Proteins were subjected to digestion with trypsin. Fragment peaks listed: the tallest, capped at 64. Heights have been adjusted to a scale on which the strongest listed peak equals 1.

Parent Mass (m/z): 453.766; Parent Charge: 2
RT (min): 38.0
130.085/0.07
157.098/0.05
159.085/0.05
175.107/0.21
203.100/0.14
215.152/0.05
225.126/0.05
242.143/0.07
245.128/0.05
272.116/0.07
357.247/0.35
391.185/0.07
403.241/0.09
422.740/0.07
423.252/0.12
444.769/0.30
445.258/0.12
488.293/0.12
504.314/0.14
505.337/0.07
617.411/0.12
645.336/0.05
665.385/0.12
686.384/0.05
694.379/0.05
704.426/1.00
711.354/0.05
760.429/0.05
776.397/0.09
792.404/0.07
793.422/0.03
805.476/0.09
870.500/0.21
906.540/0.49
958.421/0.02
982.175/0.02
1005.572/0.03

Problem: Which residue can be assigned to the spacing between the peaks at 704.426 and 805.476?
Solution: Gap: 101.050 | Match: threonine (T) | Residue mass: 101.048

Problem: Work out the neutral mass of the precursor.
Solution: 905.517 Da. Working: subtract the proton mass 1.00728 from the m/z, then multiply by 2.

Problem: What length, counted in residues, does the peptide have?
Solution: Peptide length = 8 residues.

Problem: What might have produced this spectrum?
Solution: TTSLFPIK
Assignment confidence: 99%
Close rivals: none in contention

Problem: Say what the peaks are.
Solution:
y1-NH3	130.085
a2	175.107
b2	203.100
int(FP)	245.128
y3	357.247
y7^2	403.241
precursor-NH3^2	445.258
y4	504.314
y6	704.426
y7	805.476

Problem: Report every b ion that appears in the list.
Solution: b2.

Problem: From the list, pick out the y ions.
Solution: y3, y4, y6 and y7.

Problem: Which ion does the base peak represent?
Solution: The peak at m/z 704.426 is assigned to y6, which represents the last 6 residues (SLFPIK), charge 1+.